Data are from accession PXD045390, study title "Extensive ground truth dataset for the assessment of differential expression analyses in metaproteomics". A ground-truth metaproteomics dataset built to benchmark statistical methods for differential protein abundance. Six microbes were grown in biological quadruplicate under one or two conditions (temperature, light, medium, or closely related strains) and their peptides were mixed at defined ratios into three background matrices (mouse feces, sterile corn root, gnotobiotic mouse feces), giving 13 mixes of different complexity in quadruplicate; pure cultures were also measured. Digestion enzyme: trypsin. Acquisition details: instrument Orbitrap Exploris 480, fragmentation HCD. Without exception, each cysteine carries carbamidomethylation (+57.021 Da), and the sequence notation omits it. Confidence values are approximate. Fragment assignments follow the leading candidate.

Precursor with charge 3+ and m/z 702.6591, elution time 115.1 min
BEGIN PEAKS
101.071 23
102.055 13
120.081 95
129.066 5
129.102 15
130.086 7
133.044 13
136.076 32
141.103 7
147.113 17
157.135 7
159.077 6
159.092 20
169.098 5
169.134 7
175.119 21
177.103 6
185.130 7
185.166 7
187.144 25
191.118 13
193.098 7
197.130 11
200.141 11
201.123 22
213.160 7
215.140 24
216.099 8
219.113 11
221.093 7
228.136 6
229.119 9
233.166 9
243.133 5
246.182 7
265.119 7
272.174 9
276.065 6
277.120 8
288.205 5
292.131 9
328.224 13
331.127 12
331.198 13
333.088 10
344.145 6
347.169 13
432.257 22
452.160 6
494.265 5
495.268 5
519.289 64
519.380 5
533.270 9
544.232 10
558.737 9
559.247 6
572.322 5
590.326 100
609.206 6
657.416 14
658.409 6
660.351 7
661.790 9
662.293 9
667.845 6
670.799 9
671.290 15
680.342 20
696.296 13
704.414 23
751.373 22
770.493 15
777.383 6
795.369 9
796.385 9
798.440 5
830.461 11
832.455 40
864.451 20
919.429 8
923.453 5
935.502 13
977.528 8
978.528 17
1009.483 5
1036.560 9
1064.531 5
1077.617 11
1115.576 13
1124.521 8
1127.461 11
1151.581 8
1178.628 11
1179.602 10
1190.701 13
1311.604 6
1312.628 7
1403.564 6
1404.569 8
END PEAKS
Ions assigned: 175.12 [y1 +R], 288.21 [y2 +I], 432.26 [y4 +GS], 519.29 [y5 +S], 590.33 [y6 +A], 832.46 [y8 +EI], 1151.58 [y11 +N(deam)GF], 1311.60 [y12 +C], 219.11 [b2 +AF], 347.17 [b3 +Q], 696.30 [b6 +YDA], 795.37 [b7 +V], 1403.56 [b12], 572.32 [y6-H2O], 191.12 [a2], 216.10 [int ASG], 333.09 [int CN(deam)G], 101.07 [Q immonium], 102.06 [E immonium], 120.08 [F immonium], 133.04 [C(cam) immonium], 136.08 [Y immonium], 1404.57 [b12 M+1]
Best candidate: AFQYDAVCN(deam)GFEIASGSIR (confident)
Chemical formula: C92H136N24O31S | Calculated mass: 2104.9524 Da | Share of listed intensity explained: 41% | Bonds covered: 12 of 18 | Neutral mass: 2104.955 Da | Order not shown by the fragments: A1-F2, Y4-A6, N9-F11, G16-S17